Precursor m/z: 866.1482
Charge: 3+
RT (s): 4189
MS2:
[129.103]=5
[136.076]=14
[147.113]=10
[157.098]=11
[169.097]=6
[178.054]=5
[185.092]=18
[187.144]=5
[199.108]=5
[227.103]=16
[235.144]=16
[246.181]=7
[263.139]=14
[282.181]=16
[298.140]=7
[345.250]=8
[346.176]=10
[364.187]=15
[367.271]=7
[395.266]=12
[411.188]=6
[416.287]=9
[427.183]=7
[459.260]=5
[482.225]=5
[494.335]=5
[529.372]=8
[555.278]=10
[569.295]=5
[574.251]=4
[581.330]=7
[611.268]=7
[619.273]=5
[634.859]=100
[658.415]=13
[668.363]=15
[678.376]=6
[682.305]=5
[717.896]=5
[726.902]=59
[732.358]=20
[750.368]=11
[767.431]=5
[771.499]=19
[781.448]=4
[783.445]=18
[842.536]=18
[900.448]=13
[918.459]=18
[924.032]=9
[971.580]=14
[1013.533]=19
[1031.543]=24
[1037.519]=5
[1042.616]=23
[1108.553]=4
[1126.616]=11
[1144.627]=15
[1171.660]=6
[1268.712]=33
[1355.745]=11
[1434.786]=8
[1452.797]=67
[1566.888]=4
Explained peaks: {"y1-H2O": 129.103, "immonium Y": 136.076, "y1": 147.113, "int PS-CO": 157.098, "int PA": 169.097, "int PS": 185.092, "int EP-CO": 199.108, "int EP": 227.103, "a2": 235.144, "y2": 246.181, "b2": 263.139, "int PAL": 282.181, "int EPA": 298.140, "y3": 345.250, "b3-H2O": 346.176, "b3": 364.187, "int PALL": 395.266, "int PSPE": 411.188, "y4": 416.287, "int PEAE": 427.183, "b4-H2O": 459.260, "int PSPEA": 482.225, "y5": 529.372, "int PSPEAE": 611.268, "y12++": 634.859, "y6": 658.415, "y13++": 678.376, "y14-H2O++": 717.896, "y14++": 726.902, "b7-H2O": 732.358, "b7": 750.368, "y7": 771.499, "y15++": 783.445, "y8": 842.536, "b9-H2O": 900.448, "b9": 918.459, "y18++": 924.032, "y9": 971.580, "b10-H2O": 1013.533, "b10": 1031.543, "y10": 1042.616, "b11-H2O": 1126.616, "b11": 1144.627, "y11": 1171.660, "y12": 1268.712, "y13": 1355.745, "y14-H2O": 1434.786, "y14": 1452.797}
Possible peptides:
#1 VYTISGEPALLPSPEAEAIELAVVK [99%]
Formula: C119H194N26O38; Theoretical neutral mass: 2595.4047 Da; Precursor mass error: +6.9 ppm; Bonds covered: 19 of 24; Order not shown by the fragments: V1-Y2, I4-E7, P8-A9

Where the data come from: The sample was obtained from Homo sapiens. Sample details: strain: U2OS; material: cells; method: Q Exactive HF; fraction: F4. Protein cleavage by trypsin. Fragmented by HCD.